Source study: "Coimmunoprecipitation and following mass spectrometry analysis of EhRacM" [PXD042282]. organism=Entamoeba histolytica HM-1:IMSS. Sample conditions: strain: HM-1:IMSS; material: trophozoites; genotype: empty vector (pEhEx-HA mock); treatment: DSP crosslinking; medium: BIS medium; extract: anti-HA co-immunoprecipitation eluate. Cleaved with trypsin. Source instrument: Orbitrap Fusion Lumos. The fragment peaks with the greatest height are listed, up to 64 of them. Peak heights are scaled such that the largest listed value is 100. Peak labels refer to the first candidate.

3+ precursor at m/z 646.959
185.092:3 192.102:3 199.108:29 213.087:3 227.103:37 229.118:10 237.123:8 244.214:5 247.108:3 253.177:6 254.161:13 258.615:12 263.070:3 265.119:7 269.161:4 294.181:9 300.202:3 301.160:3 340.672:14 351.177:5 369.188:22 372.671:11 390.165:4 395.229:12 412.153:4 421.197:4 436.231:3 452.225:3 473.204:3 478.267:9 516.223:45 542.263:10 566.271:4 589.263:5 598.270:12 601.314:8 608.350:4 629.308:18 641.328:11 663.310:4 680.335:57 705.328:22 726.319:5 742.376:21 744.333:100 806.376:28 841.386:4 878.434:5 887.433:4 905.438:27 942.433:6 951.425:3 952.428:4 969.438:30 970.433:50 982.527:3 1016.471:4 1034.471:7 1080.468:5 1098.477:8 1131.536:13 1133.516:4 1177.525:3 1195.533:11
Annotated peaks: {"y2": 294.181, "y3": 395.229, "y4": 542.263, "y5": 705.328, "y6": 806.376, "y7": 969.438, "y8": 1098.477, "y9": 1195.533, "y9++": 598.270, "b2": 254.161, "b3": 369.188, "b4": 516.223, "b4++": 258.615, "b5": 629.308, "b6": 744.333, "b6++": 372.671, "b7": 841.386, "b7++": 421.197, "b8": 970.433, "y4-CH4SO": 478.267, "y5-CH4SO": 641.328, "y6-CH4SO": 742.376, "y7-CH4SO": 905.438, "y7-H2O": 951.425, "y8-H2O": 1080.468, "y9-CH4SO": 1131.536, "y9-H2O": 1177.525, "y9-CH4SO++": 566.271, "y9-H2O++": 589.263, "b3-H2O": 351.177, "b4-CH4SO": 452.225, "b6-CH4SO": 680.335, "b6-H2O": 726.319, "a5": 601.314, "a8": 942.433, "internal PD-CO": 185.092, "internal PE-CO": 199.108, "internal PD": 213.087, "internal PE": 227.103, "internal LD": 229.118, "internal YT-CO": 237.123, "internal YT-H2O": 247.108, "internal DM(+15.99)": 263.070, "internal YT": 265.119, "internal PEY": 390.165, "internal TYM(+15.99)": 412.153, "internal PDM(+15.99)L": 473.204, "y7-H2O iso1": 952.428}
Best match: RPDM(+15.99)LDPEYTYM(+15.99)TFK [firm]
Mods: oxidation on M4 and oxidation on M12; Molecular formula: C86H127N19O28S2; Measured neutral mass: 1937.855 Da; Residues whose order the peaks leave open: R1-P2, F14-K15